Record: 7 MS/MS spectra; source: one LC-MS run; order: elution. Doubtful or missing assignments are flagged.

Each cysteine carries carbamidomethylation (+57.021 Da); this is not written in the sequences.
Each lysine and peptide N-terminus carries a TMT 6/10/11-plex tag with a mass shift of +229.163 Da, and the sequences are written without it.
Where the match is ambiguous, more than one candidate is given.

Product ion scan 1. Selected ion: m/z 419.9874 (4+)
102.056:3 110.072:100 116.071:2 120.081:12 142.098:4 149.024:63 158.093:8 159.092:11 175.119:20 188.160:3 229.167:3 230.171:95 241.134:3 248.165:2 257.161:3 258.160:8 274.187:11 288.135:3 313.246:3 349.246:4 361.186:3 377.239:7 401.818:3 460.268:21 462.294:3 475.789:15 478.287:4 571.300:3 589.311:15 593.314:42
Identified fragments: {"y1": 175.119, "y2": 274.187, "y3": 460.268, "y4": 589.311, "b1": 377.239, "b2": 478.287, "b3": 593.314, "b4(2+)": 475.789, "y1-NH3": 158.093, "y2-NH3": 257.161, "y4-H2O": 571.300, "a1": 349.246, "immonium E": 102.056, "immonium H": 110.072, "immonium F": 120.081, "immonium W": 159.092, "cleaved tag": 230.171}
Match: FTDKHEWVR isolated at M+1
Estimated probability: 99%
Chemical formula: C72[13C]8H120N18[15N]2O19

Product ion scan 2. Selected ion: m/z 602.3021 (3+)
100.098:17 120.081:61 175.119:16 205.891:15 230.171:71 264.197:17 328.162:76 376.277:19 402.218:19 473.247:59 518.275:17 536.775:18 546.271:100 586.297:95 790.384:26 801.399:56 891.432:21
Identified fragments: {"y1": 175.119, "y5": 473.247, "y6": 586.297, "y8": 790.384, "y9": 891.432, "b2": 402.218, "b4": 546.271, "b7": 801.399, "y3-NH3": 328.162, "a4": 518.275, "immonium F": 120.081, "cleaved tag": 230.171}
Match: GDSGPTGLTGFP[Oxidation]GAP[Oxidation]GR
Estimated probability: 75%

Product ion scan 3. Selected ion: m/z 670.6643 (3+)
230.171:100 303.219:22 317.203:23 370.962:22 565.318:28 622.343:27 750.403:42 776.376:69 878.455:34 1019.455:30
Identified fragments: {"y7": 776.376, "y9": 1019.455, "b1": 317.203, "b3": 565.318, "b4": 622.343, "b5": 750.403, "b6": 878.455, "cleaved tag": 230.171}
Match: SFTGQQINEAACDLAR
Estimated probability: 90%
Chemical formula: C81[13C]4H137N24[15N]O29S | Termini: one end was not made by the enzyme

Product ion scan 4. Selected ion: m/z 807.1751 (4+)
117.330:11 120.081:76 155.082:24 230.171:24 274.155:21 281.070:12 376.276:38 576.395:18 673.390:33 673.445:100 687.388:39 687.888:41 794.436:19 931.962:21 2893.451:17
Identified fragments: {"y1": 376.276, "y3": 576.395, "y4": 673.445, "b8(2+)": 687.388, "b10(2+)": 794.436, "b12(2+)": 931.962, "int(PG)": 155.082, "immonium F": 120.081, "cleaved tag": 230.171, "b8(2+)+i": 687.888}
Match: LKDQETAEVDCDPGFISSTPSIK isolated at M+1
Estimated probability: 90%
Chemical formula: C132[13C]12H233N30[15N]3O47S

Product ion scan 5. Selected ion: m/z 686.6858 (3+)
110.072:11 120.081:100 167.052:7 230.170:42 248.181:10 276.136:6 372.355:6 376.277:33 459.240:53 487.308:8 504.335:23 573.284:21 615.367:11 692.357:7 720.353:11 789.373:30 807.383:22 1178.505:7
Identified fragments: {"y1": 376.277, "y2": 504.335, "b3": 459.240, "b5": 573.284, "b6": 720.353, "b7": 807.383, "y2-NH3": 487.308, "y3-NH3": 615.367, "b7-H2O": 789.373, "a6": 692.357, "immonium F": 120.081, "cleaved tag": 230.170}
Match: GGN[Deamidated]GGFSFELTEQQK
Estimated probability: 85%
Chemical formula: C85[13C]8H142N20[15N]2O30

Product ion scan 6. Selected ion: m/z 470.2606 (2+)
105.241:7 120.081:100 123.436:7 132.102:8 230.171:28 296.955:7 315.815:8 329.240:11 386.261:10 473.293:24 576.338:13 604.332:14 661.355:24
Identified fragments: {"y1": 132.102, "b1": 329.240, "b2": 386.261, "b3": 473.293, "b4": 604.332, "b5": 661.355, "a4": 576.338, "immonium F": 120.081, "cleaved tag": 230.171}
Match: VGSMGFL
Estimated probability: 99%
Chemical formula: C40[13C]4H71N8[15N]O11S | Termini: one end was not made by the enzyme

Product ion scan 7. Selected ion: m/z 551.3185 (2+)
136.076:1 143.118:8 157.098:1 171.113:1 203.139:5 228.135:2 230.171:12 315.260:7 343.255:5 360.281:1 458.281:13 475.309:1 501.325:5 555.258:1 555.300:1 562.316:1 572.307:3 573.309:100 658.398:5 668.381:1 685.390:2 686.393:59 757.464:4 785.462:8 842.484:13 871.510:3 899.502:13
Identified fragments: {"y2": 203.139, "b1": 343.255, "b2": 458.281, "b3": 573.309, "b4": 686.393, "b5": 785.462, "b6": 842.484, "b7": 899.502, "b3-H2O": 555.300, "b4-H2O": 668.381, "a1": 315.260, "a4": 658.398, "a5": 757.464, "a7": 871.510, "int(GL-CO)": 143.118, "int(VG)": 157.098, "int(GL)": 171.113, "int(GGL)": 228.135, "cleaved tag": 230.171}
Match: IDDLVGGLA
Estimated probability: 99%
Chemical formula: C46[13C]4H85N10[15N]O16 | Termini: one end was not made by the enzyme

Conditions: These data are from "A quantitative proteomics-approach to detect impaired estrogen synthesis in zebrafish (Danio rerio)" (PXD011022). The sample originates from Danio rerio. Recorded for this sample: material: liver; time: 21 days exposure. Protease: trypsin. The instrument used was Q Exactive.